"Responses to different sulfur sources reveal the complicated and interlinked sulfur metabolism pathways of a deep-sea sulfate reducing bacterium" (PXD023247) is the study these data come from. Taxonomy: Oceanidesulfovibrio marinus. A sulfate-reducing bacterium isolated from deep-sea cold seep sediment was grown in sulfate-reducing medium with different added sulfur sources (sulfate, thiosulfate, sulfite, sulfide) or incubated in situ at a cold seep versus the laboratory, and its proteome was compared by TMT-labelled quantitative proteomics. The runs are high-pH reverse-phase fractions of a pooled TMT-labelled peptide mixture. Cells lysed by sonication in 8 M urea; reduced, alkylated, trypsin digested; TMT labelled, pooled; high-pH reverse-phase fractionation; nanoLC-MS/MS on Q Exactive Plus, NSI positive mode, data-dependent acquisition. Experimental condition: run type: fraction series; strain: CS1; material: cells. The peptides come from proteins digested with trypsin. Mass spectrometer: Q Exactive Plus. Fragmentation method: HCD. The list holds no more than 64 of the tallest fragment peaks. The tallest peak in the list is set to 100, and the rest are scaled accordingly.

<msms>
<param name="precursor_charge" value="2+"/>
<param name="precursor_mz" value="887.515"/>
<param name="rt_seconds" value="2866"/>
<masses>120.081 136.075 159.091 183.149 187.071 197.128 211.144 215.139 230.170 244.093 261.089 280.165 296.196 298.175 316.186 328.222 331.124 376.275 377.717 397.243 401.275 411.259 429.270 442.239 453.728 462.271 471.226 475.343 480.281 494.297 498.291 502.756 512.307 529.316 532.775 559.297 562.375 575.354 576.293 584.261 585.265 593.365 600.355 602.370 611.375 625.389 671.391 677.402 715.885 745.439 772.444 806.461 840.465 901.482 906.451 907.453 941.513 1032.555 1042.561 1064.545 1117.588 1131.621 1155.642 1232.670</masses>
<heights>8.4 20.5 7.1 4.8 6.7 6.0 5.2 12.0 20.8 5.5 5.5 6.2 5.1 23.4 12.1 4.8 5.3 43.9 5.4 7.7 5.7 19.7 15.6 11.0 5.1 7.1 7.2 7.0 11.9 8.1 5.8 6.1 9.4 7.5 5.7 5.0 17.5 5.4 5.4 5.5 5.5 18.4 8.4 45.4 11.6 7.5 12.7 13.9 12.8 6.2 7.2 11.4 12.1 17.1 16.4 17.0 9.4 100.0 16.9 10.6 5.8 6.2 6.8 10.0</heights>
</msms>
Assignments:
y7: 1032.555
y3: 602.370
y1: 376.275
b3-H2O: 298.175
tag ion: 230.170
b4-H2O: 411.259
b4: 429.270
b3: 316.186
b2: 215.139
y5: 806.461
y9: 1232.670
Imm-F: 120.081
b6-H2O: 625.389
internal-EG: 187.071
y8: 1131.621
b2-H2O: 197.128
a4: 401.275
internal-TLI: 328.222
Rank 1: ITTLITVPEGFPEK[TMT6plex] (0.99)
Modified residues: a TMT 6/10/11-plex tag on K14
Chemical formula: C80[13C]4H137N16[15N]O24
Theoretical neutral mass: 1773.0127 Da
Intensity explained: 46%
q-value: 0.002
Protein match: Osmotically inducible protein OsmC (DQK91_04520, A0A6P1ZK12)
Protein positions: 88-101
Protein's organism: Oceanidesulfovibrio marinus
Neutral mass: 1773.015 Da